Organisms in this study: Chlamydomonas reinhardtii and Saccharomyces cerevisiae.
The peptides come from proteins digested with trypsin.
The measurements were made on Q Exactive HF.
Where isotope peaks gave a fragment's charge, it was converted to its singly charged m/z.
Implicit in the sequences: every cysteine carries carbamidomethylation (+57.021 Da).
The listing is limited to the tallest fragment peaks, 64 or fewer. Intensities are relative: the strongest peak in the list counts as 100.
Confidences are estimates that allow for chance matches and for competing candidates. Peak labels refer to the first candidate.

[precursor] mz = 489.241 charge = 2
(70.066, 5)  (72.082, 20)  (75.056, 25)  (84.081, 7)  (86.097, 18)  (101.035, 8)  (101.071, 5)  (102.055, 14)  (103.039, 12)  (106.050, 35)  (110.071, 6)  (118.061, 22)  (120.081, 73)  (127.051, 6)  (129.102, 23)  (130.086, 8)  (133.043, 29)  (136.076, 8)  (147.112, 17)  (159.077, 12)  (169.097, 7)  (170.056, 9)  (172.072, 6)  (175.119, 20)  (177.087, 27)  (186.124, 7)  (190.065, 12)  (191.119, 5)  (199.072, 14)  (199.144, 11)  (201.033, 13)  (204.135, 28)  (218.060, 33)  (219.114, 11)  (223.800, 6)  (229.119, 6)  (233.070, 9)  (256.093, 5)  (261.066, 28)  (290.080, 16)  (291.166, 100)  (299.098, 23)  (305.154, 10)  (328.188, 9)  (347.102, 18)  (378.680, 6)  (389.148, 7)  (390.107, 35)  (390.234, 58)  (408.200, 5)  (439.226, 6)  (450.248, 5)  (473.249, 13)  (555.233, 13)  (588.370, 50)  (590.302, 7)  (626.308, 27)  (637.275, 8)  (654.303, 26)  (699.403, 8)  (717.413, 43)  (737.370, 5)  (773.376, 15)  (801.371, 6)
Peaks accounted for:
72.082 → Imm-V
84.081 → Imm-K-NH3
101.035 → b1
102.055 → Imm-E
129.102 → y1-H2O
130.086 → y1-NH3
133.043 → Imm-C(cam)
147.112 → y1
186.124 → y2-H2O
204.135 → y2
233.070 → a2
261.066 → b2
291.166 → y3
328.188 → EVV internal
389.148 → CEV internal
390.107 → b3
390.234 → y4
439.226 → y8++
588.370 → y6
699.403 → y7-H2O
717.413 → y7
Putative peptide: (carb)-GCEVVVSGK
Reliability: very likely
Modifications: carbamylation on the N-terminus | Calculated mass: 976.4648 Da | Taxon: Saccharomyces cerevisiae | Order not fixed by the main ion series: none